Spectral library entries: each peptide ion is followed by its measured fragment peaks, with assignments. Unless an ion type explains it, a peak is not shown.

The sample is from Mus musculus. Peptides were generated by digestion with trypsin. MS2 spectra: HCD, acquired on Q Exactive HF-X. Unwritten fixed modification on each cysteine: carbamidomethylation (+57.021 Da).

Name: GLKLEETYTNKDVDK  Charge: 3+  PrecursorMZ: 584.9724
102.055 25 imm(E)
129.103 999 y1-H2O
130.087 137 y1-NH3
136.076 385 imm(Y)
143.118 362 a2
147.113 239 y1
171.113 60 b2
215.140 54 int(LE-CO)
242.187 35 int(LK)
243.133 75 int(LE)
262.140 134 y2
299.208 40 b3
359.691 34 y6(2+)
361.208 146 y3
394.280 59 b4-H2O
410.212 68 y7(2+)
412.292 115 b4
459.222 26 int(TNKD)
476.234 96 y4
491.745 58 y8(2+)
528.271 233 y13(3+)
541.335 64 b5
542.267 67 y9(2+)
578.969 93 parent-H2O(3+)
597.785 33 y10-H2O(2+)
604.331 62 y5
606.791 67 y10(2+)
662.306 71 y11-H2O(2+)
670.379 74 b6
671.306 150 y11(2+)
696.856 66 b12(2+)
701.343 38 y6-NH3
718.376 116 y6
718.851 63 y12-H2O(2+)
727.854 307 y12(2+)
753.414 65 b7-H2O
771.426 109 b7
782.901 38 y13-H2O(2+)
783.392 56 y13-NH3(2+)
791.903 192 y13(2+)
802.398 34 y7-NH3
803.906 49 b14(2+)
819.422 228 y7
934.484 31 b8
982.484 77 y8
1083.532 69 y9
1212.573 38 y10
Confidence: 0.99

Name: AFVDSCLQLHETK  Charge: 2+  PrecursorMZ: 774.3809
110.072 168 imm(H)
120.081 313 imm(F)
129.103 113 y1-H2O
130.087 57 y1-NH3
133.043 50 imm(C(cam))
147.113 130 y1
191.118 769 a2
215.103 51 int(VD)
219.113 999 b2
248.161 199 y2
267.109 139 int(HE)
318.182 112 b3
359.193 117 y3-H2O
362.174 59 int(FVD)
377.204 128 y3
433.208 81 b4
514.263 300 y4
558.281 149 y9(2+)
577.282 57 b10-H2O(2+)
615.793 160 y10(2+)
627.348 193 y5
665.327 295 y11(2+)
738.861 85 y12(2+)
755.405 177 y6
1028.520 158 y8
1115.555 283 y9
1212.570 60 y10-H2O
1213.554 53 y10-NH3
1230.580 476 y10
1300.589 45 b11
1329.647 202 y11
Confidence: 0.99

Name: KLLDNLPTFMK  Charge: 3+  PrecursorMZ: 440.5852
120.081 234 imm(F)
129.102 227 y1-H2O
130.086 84 y1-NH3
147.113 182 y1
181.098 118 int(PT-H2O)
199.108 82 int(PT)
249.124 67 int(TF)
278.153 198 y2
312.165 310 y5(2+)
328.165 182 int(PTF-H2O)
343.161 95 int(LDN)
346.177 257 int(PTF)
355.271 90 b3
425.220 177 y3
452.290 48 b4-H2O
456.247 59 int(LLDN)
470.299 121 b4
477.214 56 int(PTFM)
526.270 232 y4
566.329 83 b5-H2O
567.315 829 b5-NH3
584.341 349 b5
605.309 146 y5-H2O
623.323 999 y5
680.397 66 b6-NH3
Confidence: 0.99